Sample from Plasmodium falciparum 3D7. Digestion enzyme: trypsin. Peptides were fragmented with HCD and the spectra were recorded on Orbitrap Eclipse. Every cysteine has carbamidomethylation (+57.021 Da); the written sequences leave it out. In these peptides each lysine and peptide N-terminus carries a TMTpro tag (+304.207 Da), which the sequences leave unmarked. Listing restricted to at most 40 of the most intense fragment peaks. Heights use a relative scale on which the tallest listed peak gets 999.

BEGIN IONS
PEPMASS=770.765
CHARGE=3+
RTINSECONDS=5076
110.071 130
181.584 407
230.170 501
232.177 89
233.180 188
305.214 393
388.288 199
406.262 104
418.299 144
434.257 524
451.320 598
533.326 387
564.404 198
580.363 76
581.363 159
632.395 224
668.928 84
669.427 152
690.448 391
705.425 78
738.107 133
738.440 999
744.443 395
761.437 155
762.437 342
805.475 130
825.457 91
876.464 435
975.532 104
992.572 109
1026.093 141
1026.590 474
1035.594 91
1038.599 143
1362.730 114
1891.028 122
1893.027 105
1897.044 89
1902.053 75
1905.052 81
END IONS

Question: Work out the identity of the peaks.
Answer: 305.21 is whole tag, 406.26 is a1, 434.26 is b1, 451.32 is y1, 533.33 is b2, 564.40 is y2, 632.40 is b3, 668.93 is y7-H3PO4^2, 690.45 is y4-H3PO4, 738.11 is p-H3PO4^3, 761.44 is b4, 762.44 is int(DVKD), 805.48 is y5-H3PO4, 876.46 is b5, 975.53 is b6

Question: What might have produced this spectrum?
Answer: EVVEDVKDGS(+79.97)LK
Estimated confidence: 0.99

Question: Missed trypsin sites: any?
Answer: 1 in total, after K7.

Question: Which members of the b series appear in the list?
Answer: b1, b2, b3, b4, b5 and b6.

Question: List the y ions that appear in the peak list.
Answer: y1 and y2.

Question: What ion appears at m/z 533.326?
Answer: The signal at m/z 533.326 corresponds to b2, namely the first 2 residues (EV), charge 1+.